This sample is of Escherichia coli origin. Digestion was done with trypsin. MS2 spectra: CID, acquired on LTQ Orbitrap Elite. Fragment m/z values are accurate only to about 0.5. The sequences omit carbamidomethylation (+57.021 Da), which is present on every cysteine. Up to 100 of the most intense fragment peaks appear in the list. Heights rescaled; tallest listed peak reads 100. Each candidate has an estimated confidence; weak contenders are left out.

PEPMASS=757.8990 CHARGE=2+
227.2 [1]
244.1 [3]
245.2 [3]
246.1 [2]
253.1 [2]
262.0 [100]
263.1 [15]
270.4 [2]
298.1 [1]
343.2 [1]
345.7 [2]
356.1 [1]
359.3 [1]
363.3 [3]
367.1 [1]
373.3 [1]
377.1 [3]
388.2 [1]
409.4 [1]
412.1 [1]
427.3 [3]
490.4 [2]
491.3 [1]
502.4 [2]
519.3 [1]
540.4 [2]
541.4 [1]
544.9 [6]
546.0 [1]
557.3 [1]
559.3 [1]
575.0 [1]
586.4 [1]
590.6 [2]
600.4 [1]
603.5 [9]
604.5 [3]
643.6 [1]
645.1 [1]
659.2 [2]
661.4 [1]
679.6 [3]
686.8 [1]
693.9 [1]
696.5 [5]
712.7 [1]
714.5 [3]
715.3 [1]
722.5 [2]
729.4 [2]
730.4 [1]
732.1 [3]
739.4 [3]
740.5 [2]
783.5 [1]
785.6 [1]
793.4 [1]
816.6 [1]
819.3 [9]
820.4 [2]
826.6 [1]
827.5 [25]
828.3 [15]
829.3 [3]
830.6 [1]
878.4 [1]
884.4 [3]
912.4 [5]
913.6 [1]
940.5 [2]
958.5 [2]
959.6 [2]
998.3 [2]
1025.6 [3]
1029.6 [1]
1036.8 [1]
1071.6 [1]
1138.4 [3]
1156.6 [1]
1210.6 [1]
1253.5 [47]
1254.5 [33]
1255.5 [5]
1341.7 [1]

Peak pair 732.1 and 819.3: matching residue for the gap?
The difference is 87.2, which corresponds to serine (S), residue mass 87.0.

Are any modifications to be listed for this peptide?
Yes. The peptide carries the following: cyclisation to pyroglutamate on the N-terminus.

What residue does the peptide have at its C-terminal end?
R = arginine.

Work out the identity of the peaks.
262.0 → y2
377.1 → y3
603.5 → y5
732.1 → y6
819.3 → y7
544.9 → y9++
427.3 → b4
696.5 → b6
912.4 → b8
1025.6 → b9
1138.4 → b10
1253.5 → b11
244.1 → y2-H2O
245.2 → y2-NH3
714.5 → y6-H2O
958.5 → y8-NH3
884.4 → a8
604.5 → y5 iso1
820.4 → y7 iso1
959.6 → y8-NH3 iso1
1254.5 → b11 iso1

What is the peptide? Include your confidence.
[Gln->pyro-Glu]-QVTDLRSELLDSR
Conf.: secure

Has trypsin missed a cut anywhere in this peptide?
1 in total, after R6.